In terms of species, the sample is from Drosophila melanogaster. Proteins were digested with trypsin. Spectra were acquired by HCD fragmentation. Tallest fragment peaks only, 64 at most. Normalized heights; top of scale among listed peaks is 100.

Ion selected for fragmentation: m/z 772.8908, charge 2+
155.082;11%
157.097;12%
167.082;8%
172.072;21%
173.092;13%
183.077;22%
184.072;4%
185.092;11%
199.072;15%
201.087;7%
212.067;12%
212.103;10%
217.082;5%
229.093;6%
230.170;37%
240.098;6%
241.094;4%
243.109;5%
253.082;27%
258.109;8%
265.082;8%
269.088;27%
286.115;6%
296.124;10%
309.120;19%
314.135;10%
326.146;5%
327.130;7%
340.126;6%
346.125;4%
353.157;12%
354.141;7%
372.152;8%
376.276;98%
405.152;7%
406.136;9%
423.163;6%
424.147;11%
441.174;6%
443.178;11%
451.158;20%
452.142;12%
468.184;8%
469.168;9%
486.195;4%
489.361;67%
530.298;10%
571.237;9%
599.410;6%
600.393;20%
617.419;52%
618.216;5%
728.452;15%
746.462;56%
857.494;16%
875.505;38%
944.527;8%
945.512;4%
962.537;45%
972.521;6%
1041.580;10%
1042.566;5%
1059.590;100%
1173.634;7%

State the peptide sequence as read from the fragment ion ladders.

In neutral form, the 2+ precursor at m/z 772.8908 has a mass of 1543.767 Da.

Stepping through the y ions from the C-terminus, beginning from water plus a proton (19.018):
y1 376.276: +357.258 = K(+229.16)
y2 489.361: +113.085 = L/I
y3 617.419: +128.058 = Q
y4 746.462: +129.043 = E
y5 875.505: +129.043 = E
y6 962.537: +87.032 = S
y7 1059.590: +97.053 = P
y8 1173.634: +114.044 = N
End of the y ladder to MH+: 371.14 = residues not identified by this step

b ladder as read from the N-terminus, with a proton (1.007) as the base:
b2 201.087: +200.080 = a gap (could be A + E, in either order)
b3 258.109: +57.022 = G
b4 372.152: +114.043 = N
b5 486.195: +114.043 = N

The steps fix {200.080}GNNPSEEQLK(+229.16), where a mass stands for residues that they leave open. L stands for leucine or isoleucine, which have the same mass.

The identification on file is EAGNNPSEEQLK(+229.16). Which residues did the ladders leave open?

- EA: calculated 200.080, observed 200.080
The whole peptide comes to 1543.768 Da, against 1543.767 measured.

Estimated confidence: 0.99
Fragment annotation: 157.10: internal-PS-CO; 167.08: internal-PS-H2O; 172.07: internal-GN; 173.09: a2; 183.08: b2-H2O; 185.09: internal-PS; 199.07: internal-SE-H2O; 201.09: b2; 212.10: internal-NP; 217.08: internal-SE; 229.09: internal-NN; 230.17: tag ion; 240.10: b3-H2O; 243.11: internal-AGN; 258.11: b3; 286.12: internal-GNN; 296.12: internal-PSE-H2O; 314.14: internal-PSE; 326.15: internal-NNP; 346.13: internal-SEE; 354.14: b4-H2O; 372.15: b4; 376.28: y1; 443.18: internal-PSEE; 468.18: b5-H2O; 469.17: b5-NH3; 486.20: b5; 489.36: y2; 530.30: y7++; 571.24: internal-PSEEQ; 599.41: y3-H2O; 600.39: y3-NH3; 617.42: y3; 728.45: y4-H2O; 746.46: y4; 857.49: y5-H2O; 875.51: y5; 944.53: y6-H2O; 945.51: y6-NH3; 962.54: y6; 1041.58: y7-H2O; 1042.57: y7-NH3; 1059.59: y7; 1173.63: y8